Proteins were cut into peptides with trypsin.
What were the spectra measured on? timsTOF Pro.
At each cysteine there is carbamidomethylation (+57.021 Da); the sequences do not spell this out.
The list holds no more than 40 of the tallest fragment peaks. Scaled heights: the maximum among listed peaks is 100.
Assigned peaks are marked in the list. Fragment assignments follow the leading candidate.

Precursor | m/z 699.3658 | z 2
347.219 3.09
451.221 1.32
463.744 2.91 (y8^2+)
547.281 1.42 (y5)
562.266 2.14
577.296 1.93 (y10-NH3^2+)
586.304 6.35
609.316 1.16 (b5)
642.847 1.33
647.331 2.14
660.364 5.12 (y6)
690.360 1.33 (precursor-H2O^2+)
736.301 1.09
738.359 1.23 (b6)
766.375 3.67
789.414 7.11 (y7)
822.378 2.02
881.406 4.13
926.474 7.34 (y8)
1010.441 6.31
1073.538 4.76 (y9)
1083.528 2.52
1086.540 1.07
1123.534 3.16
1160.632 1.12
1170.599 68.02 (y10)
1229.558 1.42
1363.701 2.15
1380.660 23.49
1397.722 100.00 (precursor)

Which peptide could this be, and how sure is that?
NIPFHEIAEATR, 99%

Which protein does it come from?
PCI domain-containing protein (L915_17579, W2G0Z6), residues 297 to 308 (other genes whose proteins hold it: 2).

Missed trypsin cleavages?
No.